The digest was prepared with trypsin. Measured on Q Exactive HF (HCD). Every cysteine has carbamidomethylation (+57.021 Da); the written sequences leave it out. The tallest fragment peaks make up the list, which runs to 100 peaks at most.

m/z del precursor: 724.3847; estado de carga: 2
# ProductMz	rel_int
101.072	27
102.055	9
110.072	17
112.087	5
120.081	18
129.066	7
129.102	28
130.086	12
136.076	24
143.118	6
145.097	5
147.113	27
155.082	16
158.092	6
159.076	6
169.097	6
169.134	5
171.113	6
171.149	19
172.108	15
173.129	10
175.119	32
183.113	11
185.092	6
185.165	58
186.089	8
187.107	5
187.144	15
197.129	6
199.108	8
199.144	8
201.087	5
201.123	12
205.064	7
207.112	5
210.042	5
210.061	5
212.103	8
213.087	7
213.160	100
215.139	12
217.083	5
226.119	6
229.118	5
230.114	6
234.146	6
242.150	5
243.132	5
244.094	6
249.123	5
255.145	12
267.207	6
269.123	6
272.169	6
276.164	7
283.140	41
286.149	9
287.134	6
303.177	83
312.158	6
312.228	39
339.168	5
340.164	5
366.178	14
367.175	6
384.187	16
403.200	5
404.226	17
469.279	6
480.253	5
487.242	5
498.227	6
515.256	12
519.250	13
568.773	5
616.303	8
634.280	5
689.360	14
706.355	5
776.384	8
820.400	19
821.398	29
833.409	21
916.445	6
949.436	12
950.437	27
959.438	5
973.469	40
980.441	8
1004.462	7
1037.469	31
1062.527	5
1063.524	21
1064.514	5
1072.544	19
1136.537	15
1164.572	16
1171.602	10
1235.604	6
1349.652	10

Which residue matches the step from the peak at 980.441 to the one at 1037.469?
Gap of 57.028 observed, consistent with residue mass 57.021 for glycine (G).

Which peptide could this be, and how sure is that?
  VIVVGM[Oxidation]GSGLDQTR 99%

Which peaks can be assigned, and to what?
{"101.072": "Q immonium", "112.087": "R-17 immonium", "158.092": "y1-17", "175.119": "y1", "185.165": "a2", "213.160": "b2", "276.164": "y2", "312.228": "b3", "403.200": "internal-VVGM[Oxidation]", "404.226": "y3", "519.250": "y4", "568.773": "y11^2", "689.360": "y6", "776.384": "y7", "833.409": "y8", "916.445": "y9-64", "973.469": "y10-64", "980.441": "y9", "1037.469": "y10", "1072.544": "y11-64", "1136.537": "y11", "1171.602": "y12-64", "1235.604": "y12"}

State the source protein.
CUB domain-containing protein (CELE_R10H10.3, Q21916, Caenorhabditis elegans), residues 310 to 323.

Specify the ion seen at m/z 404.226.
m/z: 404.226 | Ion: y3 | Description: the last 3 residues (QTR), charge 1+